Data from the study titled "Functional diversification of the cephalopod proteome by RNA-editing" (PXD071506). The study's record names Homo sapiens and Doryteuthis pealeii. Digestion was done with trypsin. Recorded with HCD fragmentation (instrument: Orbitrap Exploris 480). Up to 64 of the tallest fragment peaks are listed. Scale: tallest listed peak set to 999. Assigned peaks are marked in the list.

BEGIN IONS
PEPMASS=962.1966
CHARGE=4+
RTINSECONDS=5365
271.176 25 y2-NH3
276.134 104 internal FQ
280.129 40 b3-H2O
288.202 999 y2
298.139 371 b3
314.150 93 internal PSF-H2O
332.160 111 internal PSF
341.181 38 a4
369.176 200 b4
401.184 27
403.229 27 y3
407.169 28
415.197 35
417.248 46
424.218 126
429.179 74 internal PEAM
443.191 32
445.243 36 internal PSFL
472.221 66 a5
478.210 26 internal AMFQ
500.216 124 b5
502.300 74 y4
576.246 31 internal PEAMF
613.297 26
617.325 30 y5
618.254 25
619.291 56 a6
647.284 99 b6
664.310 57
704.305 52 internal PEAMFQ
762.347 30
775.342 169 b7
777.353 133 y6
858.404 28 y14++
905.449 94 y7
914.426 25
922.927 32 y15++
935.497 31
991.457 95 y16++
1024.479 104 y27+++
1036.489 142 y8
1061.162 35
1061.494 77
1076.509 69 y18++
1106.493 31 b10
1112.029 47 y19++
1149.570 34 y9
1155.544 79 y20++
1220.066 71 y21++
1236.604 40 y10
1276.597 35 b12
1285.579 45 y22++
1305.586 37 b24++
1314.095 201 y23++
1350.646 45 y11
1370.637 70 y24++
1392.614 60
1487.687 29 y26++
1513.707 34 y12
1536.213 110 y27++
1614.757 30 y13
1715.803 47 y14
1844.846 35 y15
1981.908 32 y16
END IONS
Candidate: APEAMFQPSFLGMESAGIHETTYNSIMKC[Carbamidomethyl]DVDIR [99%]
Modified residues: carbamidomethylation on C29 | Intensity explained: 87% | Bonds covered: 28 of 33 | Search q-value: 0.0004 | Measured neutral mass: 3844.757 Da | Residues the ladder does not order: A1-E3, S9-F10, G17-I18, I33-R34